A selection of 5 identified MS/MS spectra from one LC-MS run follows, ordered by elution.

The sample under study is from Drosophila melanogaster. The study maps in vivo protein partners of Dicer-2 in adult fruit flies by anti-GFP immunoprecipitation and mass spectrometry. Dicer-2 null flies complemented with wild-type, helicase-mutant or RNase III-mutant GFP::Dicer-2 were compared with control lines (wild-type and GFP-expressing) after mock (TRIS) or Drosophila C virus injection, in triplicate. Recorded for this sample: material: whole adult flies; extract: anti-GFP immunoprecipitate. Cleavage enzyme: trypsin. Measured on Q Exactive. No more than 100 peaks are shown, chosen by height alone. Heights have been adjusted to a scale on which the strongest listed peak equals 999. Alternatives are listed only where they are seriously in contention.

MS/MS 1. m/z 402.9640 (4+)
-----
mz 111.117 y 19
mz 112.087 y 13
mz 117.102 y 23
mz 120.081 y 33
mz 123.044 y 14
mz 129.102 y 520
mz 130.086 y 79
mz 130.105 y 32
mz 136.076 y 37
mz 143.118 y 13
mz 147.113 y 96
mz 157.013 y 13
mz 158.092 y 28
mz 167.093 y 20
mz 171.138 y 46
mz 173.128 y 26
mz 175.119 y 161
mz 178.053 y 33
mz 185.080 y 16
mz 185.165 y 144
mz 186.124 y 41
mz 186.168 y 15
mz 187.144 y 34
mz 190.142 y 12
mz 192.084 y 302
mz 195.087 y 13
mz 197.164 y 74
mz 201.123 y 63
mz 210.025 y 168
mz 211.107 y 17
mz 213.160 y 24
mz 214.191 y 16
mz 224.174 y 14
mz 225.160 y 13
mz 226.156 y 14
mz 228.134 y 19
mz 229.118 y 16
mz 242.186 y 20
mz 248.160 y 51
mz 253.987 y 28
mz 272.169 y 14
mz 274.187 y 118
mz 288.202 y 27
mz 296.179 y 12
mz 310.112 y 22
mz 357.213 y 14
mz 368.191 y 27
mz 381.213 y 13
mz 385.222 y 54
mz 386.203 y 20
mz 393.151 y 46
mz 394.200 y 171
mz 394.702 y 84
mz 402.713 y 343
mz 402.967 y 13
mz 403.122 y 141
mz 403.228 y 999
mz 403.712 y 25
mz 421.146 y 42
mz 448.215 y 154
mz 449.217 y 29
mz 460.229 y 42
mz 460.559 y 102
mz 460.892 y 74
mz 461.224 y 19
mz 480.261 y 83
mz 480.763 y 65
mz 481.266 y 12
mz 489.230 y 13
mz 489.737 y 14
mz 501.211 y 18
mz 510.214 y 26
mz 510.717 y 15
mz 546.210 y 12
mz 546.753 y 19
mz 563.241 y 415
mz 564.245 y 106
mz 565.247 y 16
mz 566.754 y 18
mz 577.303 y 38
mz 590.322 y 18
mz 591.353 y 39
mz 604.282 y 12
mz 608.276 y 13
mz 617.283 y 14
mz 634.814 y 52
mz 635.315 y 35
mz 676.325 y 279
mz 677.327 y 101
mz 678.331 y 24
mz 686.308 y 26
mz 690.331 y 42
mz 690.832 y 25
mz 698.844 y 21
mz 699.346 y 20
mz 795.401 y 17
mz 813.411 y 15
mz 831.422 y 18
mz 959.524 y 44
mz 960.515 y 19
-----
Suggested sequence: LVQDGHPERDTITK
Conf.: fairly high
Interpreted peaks:
129.10: y1-H2O
185.17: a2
147.11: y1
480.26: y8²⁺
130.09: y1-NH3
480.76: y8²⁺+i
634.81: y11²⁺
248.16: y2
959.52: y8
690.33: y12-NH3²⁺
577.30: y10²⁺
635.32: y11²⁺+i
130.11: y1-H2O+i
690.83: y12-NH3²⁺+i
213.16: b2
698.84: y12²⁺
699.35: y12²⁺+i
186.17: a2+i
112.09: immonium R-NH3
402.97: parent⁴⁺
481.27: y8²⁺+2i

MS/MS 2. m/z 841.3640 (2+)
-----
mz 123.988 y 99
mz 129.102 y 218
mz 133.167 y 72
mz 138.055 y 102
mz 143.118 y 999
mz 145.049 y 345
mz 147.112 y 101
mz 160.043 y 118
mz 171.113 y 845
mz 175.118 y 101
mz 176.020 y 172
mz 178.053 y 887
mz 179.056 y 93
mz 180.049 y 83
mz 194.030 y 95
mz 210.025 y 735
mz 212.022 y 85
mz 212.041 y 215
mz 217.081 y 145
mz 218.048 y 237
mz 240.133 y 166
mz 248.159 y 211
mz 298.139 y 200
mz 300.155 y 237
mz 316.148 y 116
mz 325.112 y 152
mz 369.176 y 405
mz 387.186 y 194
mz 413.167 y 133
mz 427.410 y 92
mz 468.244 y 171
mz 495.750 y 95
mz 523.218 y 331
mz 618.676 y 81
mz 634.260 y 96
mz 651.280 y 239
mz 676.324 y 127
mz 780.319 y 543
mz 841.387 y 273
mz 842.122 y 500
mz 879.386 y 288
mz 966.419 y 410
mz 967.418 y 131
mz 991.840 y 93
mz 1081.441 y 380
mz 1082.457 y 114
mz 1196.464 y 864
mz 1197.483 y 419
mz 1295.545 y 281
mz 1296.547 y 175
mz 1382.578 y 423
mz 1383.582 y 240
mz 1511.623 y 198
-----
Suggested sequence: AVESVDDSVEQC[Carbamidomethyl]DTK
Conf.: high
Interpreted peaks:
143.12: a2
1196.46: y10
171.11: b2
780.32: y6
1382.58: y12
966.42: y8
369.18: b4-H2O
1081.44: y9
523.22: y4
879.39: y7
1295.55: y11
1383.58: y12+i
651.28: y5
300.16: b3
129.10: y1-H2O
248.16: y2
298.14: internal VES-H2O
1511.62: y13
387.19: b4
1296.55: y11+i
468.24: b5-H2O
217.08: internal ES
967.42: y8+i
316.15: internal VES
147.11: y1
634.26: y5-NH3

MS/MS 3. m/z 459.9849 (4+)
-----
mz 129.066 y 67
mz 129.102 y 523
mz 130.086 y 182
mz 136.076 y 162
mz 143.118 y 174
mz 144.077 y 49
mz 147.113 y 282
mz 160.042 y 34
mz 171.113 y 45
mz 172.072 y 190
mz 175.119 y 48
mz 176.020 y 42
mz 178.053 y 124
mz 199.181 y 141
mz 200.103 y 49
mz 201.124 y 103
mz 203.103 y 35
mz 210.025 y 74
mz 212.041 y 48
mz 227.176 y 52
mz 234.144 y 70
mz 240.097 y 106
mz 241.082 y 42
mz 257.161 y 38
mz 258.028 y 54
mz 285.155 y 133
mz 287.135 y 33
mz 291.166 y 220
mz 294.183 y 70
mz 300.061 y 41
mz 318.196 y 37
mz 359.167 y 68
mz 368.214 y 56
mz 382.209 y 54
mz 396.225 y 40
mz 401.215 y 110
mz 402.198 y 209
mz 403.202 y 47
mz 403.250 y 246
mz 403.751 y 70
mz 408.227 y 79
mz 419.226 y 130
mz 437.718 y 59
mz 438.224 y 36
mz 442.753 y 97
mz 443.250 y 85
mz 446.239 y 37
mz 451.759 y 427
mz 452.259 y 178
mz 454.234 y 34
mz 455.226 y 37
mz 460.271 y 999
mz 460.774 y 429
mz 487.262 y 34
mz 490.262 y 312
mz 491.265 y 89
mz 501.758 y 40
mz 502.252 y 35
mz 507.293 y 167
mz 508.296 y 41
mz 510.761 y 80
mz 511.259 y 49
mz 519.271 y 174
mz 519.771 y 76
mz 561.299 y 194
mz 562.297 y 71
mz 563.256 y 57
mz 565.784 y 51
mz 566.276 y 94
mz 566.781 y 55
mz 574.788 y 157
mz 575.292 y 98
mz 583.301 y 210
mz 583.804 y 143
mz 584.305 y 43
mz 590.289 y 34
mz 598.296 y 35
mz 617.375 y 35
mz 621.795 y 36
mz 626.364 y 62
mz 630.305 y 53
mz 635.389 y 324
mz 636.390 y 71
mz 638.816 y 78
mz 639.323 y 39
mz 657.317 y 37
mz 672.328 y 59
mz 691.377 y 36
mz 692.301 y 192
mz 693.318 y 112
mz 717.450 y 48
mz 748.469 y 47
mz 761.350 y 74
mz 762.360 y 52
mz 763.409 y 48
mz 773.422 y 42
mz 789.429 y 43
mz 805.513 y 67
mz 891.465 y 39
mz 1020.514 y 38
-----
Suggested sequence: RSDKYLQEQQAAQGSK
Conf.: high
Interpreted peaks:
129.10: y1-H2O
490.26: y5
147.11: y1
291.17: y3
402.20: y4-NH3
561.30: y6
130.09: y1-NH3
136.08: immonium Y
574.79: b9²⁺
419.23: y4
401.22: y4-H2O
575.29: b9²⁺+i
566.28: b9-NH3²⁺
491.27: y5+i
510.76: b8²⁺
638.82: b10²⁺
562.30: y6+i
234.14: y2
359.17: b3
672.33: y7-NH3
566.78: b9-NH3²⁺+i
382.21: b6²⁺
630.31: b10-NH3²⁺
565.78: b9-H2O²⁺
511.26: b8²⁺+i
763.41: b6
403.20: y4-NH3+i
501.76: b8-H2O²⁺
639.32: b10²⁺+i
891.47: b7
1020.51: b8
446.24: b7²⁺
487.26: b4

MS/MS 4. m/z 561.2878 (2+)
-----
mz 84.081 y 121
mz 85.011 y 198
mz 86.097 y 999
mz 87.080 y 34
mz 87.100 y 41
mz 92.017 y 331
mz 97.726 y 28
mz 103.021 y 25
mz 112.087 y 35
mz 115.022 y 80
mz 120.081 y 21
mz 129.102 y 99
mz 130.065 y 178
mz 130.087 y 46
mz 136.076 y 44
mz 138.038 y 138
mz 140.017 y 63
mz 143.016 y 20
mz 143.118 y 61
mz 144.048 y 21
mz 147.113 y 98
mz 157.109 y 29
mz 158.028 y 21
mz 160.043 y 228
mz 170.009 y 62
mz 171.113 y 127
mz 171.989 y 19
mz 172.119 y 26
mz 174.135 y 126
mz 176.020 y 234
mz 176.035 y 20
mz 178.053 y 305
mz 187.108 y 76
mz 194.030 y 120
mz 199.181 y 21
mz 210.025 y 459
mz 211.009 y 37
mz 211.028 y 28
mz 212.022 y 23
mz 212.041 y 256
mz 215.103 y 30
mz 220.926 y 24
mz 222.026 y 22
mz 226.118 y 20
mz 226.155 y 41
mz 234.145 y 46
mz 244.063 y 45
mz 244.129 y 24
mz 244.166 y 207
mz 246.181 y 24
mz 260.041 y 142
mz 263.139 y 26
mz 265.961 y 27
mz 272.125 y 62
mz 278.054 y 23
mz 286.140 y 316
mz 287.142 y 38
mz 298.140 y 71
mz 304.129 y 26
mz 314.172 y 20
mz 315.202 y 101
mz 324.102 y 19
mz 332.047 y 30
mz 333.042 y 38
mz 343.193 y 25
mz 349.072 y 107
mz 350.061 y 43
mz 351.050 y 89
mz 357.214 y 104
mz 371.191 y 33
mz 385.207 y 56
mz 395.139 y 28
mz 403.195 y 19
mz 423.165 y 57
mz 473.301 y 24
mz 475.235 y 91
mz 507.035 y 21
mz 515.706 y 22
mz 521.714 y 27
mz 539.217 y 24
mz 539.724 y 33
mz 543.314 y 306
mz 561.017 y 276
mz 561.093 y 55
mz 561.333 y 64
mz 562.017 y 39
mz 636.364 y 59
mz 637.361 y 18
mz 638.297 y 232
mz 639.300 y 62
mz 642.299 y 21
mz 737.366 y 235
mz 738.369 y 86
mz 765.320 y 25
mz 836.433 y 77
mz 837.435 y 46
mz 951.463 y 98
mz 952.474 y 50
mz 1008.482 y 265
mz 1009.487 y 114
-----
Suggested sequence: IGDVVYC[Carbamidomethyl]APK
Conf.: high
Interpreted peaks:
86.10: immonium L/I
286.14: b3
1008.48: y9
737.37: y6
638.30: y5
244.17: y2
171.11: b2
84.08: immonium K-NH3
1009.49: y9+i
357.21: a4
315.20: y3
129.10: y1-H2O
951.46: y8
147.11: y1
475.24: y4
738.37: y6+i
836.43: y7
639.30: y5+i
272.13: internal GDV
143.12: a2
385.21: b4
952.47: y8+i
130.09: y1-NH3
837.44: y7+i
136.08: immonium Y
87.10: immonium L/I+i
226.16: y2-H2O
287.14: b3+i
371.19: internal GDVV
395.14: internal YC[Carbamidomethyl]A
314.17: internal DVV

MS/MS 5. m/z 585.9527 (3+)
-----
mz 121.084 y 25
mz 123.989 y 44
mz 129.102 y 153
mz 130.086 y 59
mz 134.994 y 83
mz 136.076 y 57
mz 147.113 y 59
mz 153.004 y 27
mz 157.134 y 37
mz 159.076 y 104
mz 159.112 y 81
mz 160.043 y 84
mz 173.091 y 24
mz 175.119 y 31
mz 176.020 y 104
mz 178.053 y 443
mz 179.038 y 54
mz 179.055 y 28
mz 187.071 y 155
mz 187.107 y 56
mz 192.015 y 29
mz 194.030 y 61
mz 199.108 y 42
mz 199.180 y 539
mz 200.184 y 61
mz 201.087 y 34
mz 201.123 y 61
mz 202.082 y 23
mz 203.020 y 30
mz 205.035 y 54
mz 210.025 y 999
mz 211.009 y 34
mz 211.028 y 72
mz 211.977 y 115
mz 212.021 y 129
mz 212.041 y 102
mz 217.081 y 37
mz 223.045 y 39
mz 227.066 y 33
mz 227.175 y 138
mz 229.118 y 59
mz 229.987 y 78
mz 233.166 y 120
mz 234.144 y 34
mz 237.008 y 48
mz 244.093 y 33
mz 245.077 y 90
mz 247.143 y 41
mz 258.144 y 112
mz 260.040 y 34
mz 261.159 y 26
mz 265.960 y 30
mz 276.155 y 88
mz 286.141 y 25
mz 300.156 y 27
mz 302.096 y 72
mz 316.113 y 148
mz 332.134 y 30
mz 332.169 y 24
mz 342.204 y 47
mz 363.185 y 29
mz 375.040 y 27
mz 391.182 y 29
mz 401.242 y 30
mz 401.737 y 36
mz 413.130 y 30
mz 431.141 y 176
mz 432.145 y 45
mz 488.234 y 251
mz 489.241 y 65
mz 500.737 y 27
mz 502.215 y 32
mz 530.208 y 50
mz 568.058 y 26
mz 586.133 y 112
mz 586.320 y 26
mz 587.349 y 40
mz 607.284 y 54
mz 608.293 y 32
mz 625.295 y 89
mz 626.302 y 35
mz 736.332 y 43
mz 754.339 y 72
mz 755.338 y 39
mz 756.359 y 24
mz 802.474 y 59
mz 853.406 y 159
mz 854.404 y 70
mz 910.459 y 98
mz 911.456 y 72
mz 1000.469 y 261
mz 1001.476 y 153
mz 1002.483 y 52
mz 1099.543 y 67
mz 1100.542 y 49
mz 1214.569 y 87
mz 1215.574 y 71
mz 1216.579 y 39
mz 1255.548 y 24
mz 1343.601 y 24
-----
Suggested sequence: LLDAEDVFVEHPDEK
Conf.: high
Interpreted peaks:
199.18: a2
1000.47: y8
488.23: y4
431.14: internal DAED
853.41: y7
1001.48: y8+i
129.10: y1-H2O
316.11: internal DAE
227.18: b2
258.14: y2-H2O
625.30: y5
276.16: y2
1214.57: y10
754.34: y6
1215.57: y10+i
854.40: y7+i
1099.54: y9
489.24: y4+i
200.18: a2+i
130.09: y1-NH3
147.11: y1
607.28: y5-H2O
1002.48: y8+2i
1100.54: y9+i
342.20: b3
432.15: internal DAED+i
736.33: y6-H2O
755.34: y6+i
1216.58: y10+2i
626.30: y5+i
608.29: y5-H2O+i
391.18: y3
300.16: internal LDA
500.74: y8²⁺
1343.60: y11